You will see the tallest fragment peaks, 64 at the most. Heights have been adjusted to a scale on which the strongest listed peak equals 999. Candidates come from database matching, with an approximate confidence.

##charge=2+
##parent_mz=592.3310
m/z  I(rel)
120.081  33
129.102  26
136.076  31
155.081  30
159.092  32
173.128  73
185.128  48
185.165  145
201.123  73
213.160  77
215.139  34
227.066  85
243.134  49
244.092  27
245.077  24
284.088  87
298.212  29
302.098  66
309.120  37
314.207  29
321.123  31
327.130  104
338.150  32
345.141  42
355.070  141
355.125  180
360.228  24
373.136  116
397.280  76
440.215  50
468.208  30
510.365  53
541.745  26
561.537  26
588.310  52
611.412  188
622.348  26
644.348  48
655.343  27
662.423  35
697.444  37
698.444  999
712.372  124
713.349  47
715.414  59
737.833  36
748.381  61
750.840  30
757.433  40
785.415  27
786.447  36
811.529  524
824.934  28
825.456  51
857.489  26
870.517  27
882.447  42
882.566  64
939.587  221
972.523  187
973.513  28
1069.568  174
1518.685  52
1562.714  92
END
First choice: EDGAISTIVLR[Label:13C(6)15N(4)]
Est. probability: 0.99
PTMs: a heavy SILAC label on R11; Error: -0.8 ppm; Protein: T-complex protein 1 subunit theta (CCT8, P50990); Protein's organism: Homo sapiens; Residues the ladder does not order: E1-D2
Labelled peaks:
internal IS-CO	173.128
y1	185.128
internal IV-CO	185.165
internal IS	201.123
internal IV	213.160
internal TI	215.139
b2-H2O	227.066
internal DGA	244.092
b2	245.077
b3-H2O	284.088
y2	298.212
b3	302.098
internal TIV	314.207
a4	345.141
b4-H2O	355.125
b4	373.136
y3	397.280
b5-H2O	468.208
y4	510.365
y5	611.412
y6	698.444
y7	811.529
y8	882.566
y9	939.587

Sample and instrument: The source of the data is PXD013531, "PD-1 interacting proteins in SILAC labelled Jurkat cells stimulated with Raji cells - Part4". The sample derives from Homo sapiens. The study identifies proteins that interact with PD-1 in Jurkat T cells expressing Twin-Strep-tagged PD-1 after contact with SILAC heavy-labelled Raji B cells, expressing or lacking PD-L1, that present the superantigen SEE. Cells were analysed before stimulation and after 2 min of stimulation, in three independent replicates. Conditions of this sample: strain: Jurkat T cells with heavy-labelled Raji B cells; material: PD-1-OST affinity-purified complexes from cell lysate; extract: Strep-Tactin affinity purification. The peptides result from digestion with trypsin. Run on Orbitrap Fusion Lumos. Fragment peaks have been charge-reduced to 1+ wherever their charge could be determined.